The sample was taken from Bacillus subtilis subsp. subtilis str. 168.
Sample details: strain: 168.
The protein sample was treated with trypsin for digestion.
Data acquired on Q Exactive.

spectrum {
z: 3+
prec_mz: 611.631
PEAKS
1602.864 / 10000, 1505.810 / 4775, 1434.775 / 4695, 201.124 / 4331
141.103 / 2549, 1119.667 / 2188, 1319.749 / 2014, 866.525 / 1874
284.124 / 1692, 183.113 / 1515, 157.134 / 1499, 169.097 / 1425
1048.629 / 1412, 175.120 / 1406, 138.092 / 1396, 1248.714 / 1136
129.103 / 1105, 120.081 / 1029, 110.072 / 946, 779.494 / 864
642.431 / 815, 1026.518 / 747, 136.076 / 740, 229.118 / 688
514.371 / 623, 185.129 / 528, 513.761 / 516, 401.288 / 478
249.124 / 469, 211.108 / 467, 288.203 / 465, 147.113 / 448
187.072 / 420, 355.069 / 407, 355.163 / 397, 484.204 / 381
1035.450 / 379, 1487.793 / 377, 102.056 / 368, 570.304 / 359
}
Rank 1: EFAM[+15.9949]GAALN[+0.9840]GMALHGGLR 0.25
Fragment annotation: a1 at 102.056 | imm(H) at 110.072 | imm(F) at 120.081 | y1 at 175.120 | a2 at 249.124 | y2 at 288.203 | y10^2 at 513.761 | y11^2 at 570.304 | y10 at 1026.518